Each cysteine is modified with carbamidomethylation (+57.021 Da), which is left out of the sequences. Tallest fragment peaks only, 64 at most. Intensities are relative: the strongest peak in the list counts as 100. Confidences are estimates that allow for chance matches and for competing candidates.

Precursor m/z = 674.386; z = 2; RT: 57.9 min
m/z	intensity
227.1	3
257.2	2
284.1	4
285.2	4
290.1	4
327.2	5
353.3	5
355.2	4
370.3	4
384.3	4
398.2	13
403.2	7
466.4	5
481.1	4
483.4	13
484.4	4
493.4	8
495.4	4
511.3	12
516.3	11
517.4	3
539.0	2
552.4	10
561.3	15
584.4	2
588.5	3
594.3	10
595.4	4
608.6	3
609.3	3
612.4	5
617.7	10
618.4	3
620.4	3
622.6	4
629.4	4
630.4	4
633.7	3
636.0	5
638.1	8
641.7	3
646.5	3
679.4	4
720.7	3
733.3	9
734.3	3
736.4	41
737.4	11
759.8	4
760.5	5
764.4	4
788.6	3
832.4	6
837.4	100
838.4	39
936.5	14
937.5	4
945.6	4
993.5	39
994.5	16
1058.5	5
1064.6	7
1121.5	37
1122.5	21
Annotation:
- y2+, 290.1
- y3+, 403.2
- y4+, 516.3
- y5+, 679.4
- y6+, 736.4
- y7+, 837.4
- y8+, 936.5
- y9+, 993.5
- y10+, 1064.6
- y11+, 1121.5
- y11++, 561.3
- y12++, 617.7
- b2+, 227.1
- b3+, 284.1
- b4+, 355.2
- b6+, 511.3
- b7+, 612.4
- b9+, 832.4
- b10+, 945.6
- b11+, 1058.5
- y11-H2O++, 552.4
- b6-H2O+, 493.4
- b7-H2O+, 594.3
- a4+, 327.2
- a5+, 384.3
- a6+, 483.4
- a7+, 584.4
- y4+ 13C, 517.4
- b7-H2O+ 13C, 595.4
- y6+ 13C, 737.4
- y7+ 13C, 838.4
- y8+ 13C, 937.5
- y9+ 13C, 994.5
- y11+ 13C, 1122.5
First choice: ILGAGVTGYLIDR, probability 99%
PTMs: none
Chemical formula: C61H102N16O18
Calculated mass: 1346.7558 Da
Intensity explained: 79%
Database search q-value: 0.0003
Observed mass: 1346.757 Da
Residues whose order the peaks leave open: D12-R13

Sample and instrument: The sample analysed here came from Trypanosoma cruzi Dm28c. Sample details: strain: Dm28c; treatment: pull-down bait TcSub2. The protease here was trypsin. Analysis was carried out on LTQ Orbitrap XL ETD. Fragments were measured at unit resolution, so match them within 0.5 m/z.